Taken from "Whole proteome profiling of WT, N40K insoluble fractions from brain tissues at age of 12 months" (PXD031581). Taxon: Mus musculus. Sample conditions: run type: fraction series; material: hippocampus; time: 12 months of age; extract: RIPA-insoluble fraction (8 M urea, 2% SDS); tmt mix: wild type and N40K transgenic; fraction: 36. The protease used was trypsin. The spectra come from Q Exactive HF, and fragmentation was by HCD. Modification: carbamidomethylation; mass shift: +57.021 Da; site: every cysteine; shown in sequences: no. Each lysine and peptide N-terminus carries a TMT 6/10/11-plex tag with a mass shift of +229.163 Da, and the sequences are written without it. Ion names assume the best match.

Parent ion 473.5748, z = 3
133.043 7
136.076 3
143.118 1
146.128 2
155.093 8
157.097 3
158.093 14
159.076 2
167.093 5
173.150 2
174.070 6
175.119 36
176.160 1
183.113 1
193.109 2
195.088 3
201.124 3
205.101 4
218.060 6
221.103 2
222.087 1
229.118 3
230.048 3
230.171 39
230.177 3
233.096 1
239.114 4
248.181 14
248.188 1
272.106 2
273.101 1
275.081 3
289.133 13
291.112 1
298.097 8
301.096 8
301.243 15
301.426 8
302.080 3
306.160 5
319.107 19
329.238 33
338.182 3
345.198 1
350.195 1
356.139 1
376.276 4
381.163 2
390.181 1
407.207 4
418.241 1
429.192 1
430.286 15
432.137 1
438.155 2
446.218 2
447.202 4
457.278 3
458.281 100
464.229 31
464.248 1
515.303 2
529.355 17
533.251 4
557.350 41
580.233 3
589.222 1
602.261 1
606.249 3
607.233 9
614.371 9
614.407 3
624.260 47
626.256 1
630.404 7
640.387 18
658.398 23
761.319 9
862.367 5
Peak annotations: 175.119 y1, 306.160 y2, 407.207 y3, 464.229 y4, 624.260 y5, 761.319 y6, 381.163 y6^2, 862.367 y7, 329.238 b1, 458.281 b2, 557.350 b3, 658.398 b4, 158.093 y1-17, 289.133 y2-17, 390.181 y3-17, 446.218 y4-18, 447.202 y4-17, 606.249 y5-18, 607.233 y5-17, 640.387 b4-18, 301.243 a1, 430.286 a2, 529.355 a3, 630.404 a4, 159.076 internal GT, 183.113 internal VT-18, 201.124 internal VT, 205.101 internal TM-28, 218.060 internal CG, 221.103 internal TH-18, 229.118 internal EV, 233.096 internal TM, 239.114 internal TH, 298.097 internal HC, 301.096 internal CGT-18, 319.107 internal CGT, 338.182 internal VTH, 133.043 imm(C(cam)), 230.171 intact tag
Likeliest peptide: VEVTHCGTMR
Est. probability: 0.99
Modifications: only the fixed ones
Calculated monoisotopic mass: 1417.7009 Da
Mass error: +1.2 ppm
Share of listed intensity explained: 82%
Cleavages seen: 9 of 9
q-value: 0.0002
Protein: Protein argonaute-3 (Ago3, Q8CJF9)
Location: 268-277
Organism: Mus musculus
Measured neutral mass: 1417.703 Da